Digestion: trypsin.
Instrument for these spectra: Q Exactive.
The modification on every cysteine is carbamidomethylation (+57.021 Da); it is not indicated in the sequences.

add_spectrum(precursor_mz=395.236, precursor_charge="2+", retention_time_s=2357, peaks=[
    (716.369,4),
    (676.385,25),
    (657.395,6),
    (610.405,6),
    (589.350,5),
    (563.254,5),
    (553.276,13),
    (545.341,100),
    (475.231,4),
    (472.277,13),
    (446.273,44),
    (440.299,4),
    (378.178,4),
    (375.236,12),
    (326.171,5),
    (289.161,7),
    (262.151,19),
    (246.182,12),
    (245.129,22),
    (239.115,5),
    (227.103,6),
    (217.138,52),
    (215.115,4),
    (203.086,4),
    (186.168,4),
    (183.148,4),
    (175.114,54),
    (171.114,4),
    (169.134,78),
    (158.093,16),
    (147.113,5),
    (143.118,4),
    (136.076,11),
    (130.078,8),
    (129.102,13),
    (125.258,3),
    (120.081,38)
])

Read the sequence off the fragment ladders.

Precursor (2+) at m/z 395.236: neutral mass 788.457 Da.

Stepping through the y ions from the C-terminus, beginning from water plus a proton (19.018):
y2 262.151: +243.133 = perhaps D + K, or R + S (order unknown)
y3 375.236: +113.085 = L/I
y4 446.273: +71.037 = A
y5 545.341: +99.068 = V
y6 676.385: +131.044 = M
How far from the last y ion to MH+? 113.08 = L/I

Reading, N- to C-terminus: LMVAL{243.133} (unresolved stretches are given as masses). L stands for leucine or isoleucine, which have the same mass.

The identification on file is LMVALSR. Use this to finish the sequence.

The gap of 243.133 is SR, calculated 243.133.
Calculated mass 788.458 Da; observed 788.457 Da.

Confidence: very strong
What each peak is:
- 262.151: y2
- 375.236: y3
- 446.273: y4
- 545.341: y5
- 676.385: y6
- 245.129: b2
- 158.093: y1-NH3
- 217.138: a2
- 143.118: int(VA-CO)
- 171.114: int(VA)